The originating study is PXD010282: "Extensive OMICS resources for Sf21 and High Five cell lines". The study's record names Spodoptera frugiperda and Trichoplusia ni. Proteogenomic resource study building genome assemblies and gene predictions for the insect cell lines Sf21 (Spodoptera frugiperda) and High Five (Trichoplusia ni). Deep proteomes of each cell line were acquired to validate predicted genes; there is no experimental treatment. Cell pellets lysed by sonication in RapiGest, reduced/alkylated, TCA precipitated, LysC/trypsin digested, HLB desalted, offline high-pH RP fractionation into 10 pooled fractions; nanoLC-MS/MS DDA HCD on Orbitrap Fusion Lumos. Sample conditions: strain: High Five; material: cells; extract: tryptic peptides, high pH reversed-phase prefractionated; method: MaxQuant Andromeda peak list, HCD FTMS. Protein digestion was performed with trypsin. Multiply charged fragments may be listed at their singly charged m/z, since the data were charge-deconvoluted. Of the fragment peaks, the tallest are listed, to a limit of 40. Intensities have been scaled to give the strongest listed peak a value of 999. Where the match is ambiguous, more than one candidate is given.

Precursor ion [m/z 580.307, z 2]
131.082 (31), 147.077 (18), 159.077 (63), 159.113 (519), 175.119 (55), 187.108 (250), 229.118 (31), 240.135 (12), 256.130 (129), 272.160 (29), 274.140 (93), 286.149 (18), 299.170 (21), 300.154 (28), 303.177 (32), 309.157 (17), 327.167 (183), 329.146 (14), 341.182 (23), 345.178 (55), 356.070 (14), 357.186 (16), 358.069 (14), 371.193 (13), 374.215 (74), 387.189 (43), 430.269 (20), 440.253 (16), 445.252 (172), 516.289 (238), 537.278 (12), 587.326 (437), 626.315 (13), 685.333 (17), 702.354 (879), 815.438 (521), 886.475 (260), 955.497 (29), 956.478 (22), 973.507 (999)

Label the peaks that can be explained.
y1 175.119 | y2 303.177 | y3 374.215 | y4 445.252 | y5 516.289 | y6 587.326 | y7 702.354 | y8 815.438 | y9 886.475 | y10 973.507 | b2 187.108 | b3 274.140 | b4 345.178 | y2-NH3 286.149 | y3-NH3 357.186 | y7-NH3 685.333 | y10-H2O 955.497 | y10-NH3 956.478 | b3-H2O 256.130 | b4-H2O 327.167 | b5-H2O 440.253 | b7-H2O 626.315 | a2 159.113 | int SA-CO 131.082 | int SA 159.077 | int LD 229.118 | int SAL 272.160 | int ALD 300.154 | int DAAA 329.146 | int ALDA 371.193 | int SALD 387.189

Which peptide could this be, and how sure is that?
SVSALDAAAAQR (very strong, 99%)

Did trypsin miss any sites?
None were missed.

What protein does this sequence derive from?
SFRICE_015846 (SFRICE_015846, A0A2H1W7L1, Spodoptera frugiperda), residues 243 to 254; number of other genes with the same peptide: 1.

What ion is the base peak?
The signal at m/z 973.507 corresponds to y10, namely the last 10 residues (SALDAAAAQR), charge 1+.